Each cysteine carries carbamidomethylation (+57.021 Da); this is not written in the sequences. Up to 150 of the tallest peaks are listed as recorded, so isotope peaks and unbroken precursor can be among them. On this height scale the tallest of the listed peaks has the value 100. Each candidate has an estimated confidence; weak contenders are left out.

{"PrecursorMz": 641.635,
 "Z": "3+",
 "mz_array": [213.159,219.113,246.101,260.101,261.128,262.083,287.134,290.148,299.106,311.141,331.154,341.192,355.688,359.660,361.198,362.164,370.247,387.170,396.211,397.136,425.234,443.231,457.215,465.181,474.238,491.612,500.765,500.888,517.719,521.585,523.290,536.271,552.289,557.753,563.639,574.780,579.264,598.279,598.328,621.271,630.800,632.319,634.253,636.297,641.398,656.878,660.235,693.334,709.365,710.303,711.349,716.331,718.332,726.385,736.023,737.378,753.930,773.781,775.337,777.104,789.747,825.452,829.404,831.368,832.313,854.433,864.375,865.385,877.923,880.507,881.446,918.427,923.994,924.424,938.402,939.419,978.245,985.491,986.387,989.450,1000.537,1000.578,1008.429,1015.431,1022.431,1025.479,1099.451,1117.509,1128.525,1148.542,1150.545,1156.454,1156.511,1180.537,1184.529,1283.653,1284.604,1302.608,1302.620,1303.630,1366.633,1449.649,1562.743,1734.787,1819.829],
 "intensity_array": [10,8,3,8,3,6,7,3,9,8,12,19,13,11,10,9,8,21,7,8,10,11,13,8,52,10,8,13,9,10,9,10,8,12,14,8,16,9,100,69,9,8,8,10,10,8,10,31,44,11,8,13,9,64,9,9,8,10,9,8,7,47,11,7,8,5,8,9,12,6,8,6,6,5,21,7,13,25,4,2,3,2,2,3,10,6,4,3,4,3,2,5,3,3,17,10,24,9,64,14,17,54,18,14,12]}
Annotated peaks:
341.192,y3 +GHK
598.328,y6 +GTV
726.385,y7 +Q
825.452,y8 +V
985.491,y9 +C
1148.542,y10 +Y
574.780,y10 2+
1302.620,y12 +PG
1449.649,y13 +M(+15.99)
1562.743,y14 +I
521.585,y14 3+
262.083,b2 +NM(+15.99)
474.238,b4 +VI
621.271,b5 +M(+15.99)
718.332,b6 +P
775.337,b7 +G
938.402,b8 +Y
523.290,y5-H2O
709.365,y7-NH3
1284.604,y12-H2O
716.331,y13-H2O 2+
457.215,b4-NH3
711.349,b7-CH4SO
213.159,VI internal
261.128,IM(+15.99) internal
287.134,QGT internal
465.181,M(+15.99)PGY internal
1303.630,y12 13C
Proposed peptide: NM(+15.99)VIM(+15.99)PGYCVQGTVGHK
Match confidence: very strong, 99%
Alternatives: -
Calculated mass: 1921.8849 Da | Intensity explained: 52% | Cleavages seen: 11 of 16 | Source protein: Integrator complex subunit 11 (Ints11, Q9CWS4) | Observed mass: 1921.883 Da | Stretches of unproven order: N1-M2, G12-V14, G15-K17

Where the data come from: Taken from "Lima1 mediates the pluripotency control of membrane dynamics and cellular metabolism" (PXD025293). Taxonomy: Mus musculus. Experimental condition: treatment: proximity-dependent biotinylation of Lima1 interactors; extract: anti-biotin antibody enrichment of biotinylated peptides. Digestion of the proteins employed trypsin. Spectrometer: timsTOF Pro. Charge deconvolution was applied to those fragments whose charge was readable.